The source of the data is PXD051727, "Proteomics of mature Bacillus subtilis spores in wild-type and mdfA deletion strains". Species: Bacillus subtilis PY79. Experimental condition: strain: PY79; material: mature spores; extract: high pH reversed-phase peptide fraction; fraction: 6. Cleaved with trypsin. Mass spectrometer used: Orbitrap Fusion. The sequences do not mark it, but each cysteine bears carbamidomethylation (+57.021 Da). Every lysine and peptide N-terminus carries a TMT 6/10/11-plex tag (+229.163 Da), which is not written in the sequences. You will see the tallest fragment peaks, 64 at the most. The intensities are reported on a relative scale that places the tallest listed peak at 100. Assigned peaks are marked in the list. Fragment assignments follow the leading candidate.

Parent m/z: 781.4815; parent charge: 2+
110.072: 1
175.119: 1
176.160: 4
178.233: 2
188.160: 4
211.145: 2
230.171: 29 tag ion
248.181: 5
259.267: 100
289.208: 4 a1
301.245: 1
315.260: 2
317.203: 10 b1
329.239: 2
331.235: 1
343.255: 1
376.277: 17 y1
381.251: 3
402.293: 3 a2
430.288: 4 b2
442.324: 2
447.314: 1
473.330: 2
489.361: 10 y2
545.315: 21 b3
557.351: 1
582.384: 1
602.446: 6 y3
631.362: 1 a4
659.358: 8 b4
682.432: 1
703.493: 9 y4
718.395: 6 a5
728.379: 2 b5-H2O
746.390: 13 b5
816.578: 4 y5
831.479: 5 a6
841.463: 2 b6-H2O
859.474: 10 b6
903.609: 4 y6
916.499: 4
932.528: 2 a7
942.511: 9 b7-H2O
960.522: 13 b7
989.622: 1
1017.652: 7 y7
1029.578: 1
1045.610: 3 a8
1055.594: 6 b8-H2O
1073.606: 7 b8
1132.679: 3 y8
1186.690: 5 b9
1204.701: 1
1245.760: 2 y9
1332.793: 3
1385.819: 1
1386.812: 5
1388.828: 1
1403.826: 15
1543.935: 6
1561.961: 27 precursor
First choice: SLDNSLTLLK - very strong, 99%
Modifications: only the fixed ones; Molecular formula: C64[13C]8H126N14[15N]2O21; Calculated mass: 1560.9493 Da; Precursor mass error: -0.5 ppm; Bond coverage: 9 of 9; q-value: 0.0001; Source protein: Fatty-acid peroxygenase (cypC, O31440); Taxon: Bacillus subtilis; Stretches of unproven order: none